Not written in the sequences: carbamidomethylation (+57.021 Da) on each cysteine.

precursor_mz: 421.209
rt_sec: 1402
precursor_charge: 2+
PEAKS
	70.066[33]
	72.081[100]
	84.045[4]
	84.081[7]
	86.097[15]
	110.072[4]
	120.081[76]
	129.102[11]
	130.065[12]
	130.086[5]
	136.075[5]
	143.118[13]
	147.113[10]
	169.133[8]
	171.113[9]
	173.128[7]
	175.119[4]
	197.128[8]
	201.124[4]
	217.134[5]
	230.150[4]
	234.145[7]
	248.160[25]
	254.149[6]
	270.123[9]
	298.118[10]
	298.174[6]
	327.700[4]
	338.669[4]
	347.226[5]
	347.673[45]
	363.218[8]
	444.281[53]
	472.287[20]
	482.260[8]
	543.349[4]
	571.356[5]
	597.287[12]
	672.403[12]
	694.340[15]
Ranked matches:
#1 FPDTFSK	secure, 99%
Modifications: none
Elemental formula: C40H56N8O12
Theoretical neutral mass: 840.4018 Da
Bond coverage: 5 of 6
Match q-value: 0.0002
Protein: Tetraspanin (NEZAVI_LOCUS13858, A0A9P0HQ19)
Location: 109-115
Protein's organism: Nezara viridula
Neutral mass: 840.403 Da
Residues whose order the peaks leave open: T4-F5
Explained peaks: y1 = 147.113, y2 = 234.145, y4 = 482.260, y5 = 597.287, y6 = 694.340, y6(2+) = 347.673, y1-H2O = 129.102, y1-NH3 = 130.086, y6-H2O(2+) = 338.669, a2 = 217.134, P immonium = 70.066, K-NH3 immonium = 84.081, F immonium = 120.081

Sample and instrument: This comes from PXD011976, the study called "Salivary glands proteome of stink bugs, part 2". Species sampled: Nezara viridula. Conditions of this sample: material: salivary glands; sex and stage: mature female; extract: soluble protein extract, trypsin digest. For digestion, trypsin was used. The measurements were made on Q Exactive Plus.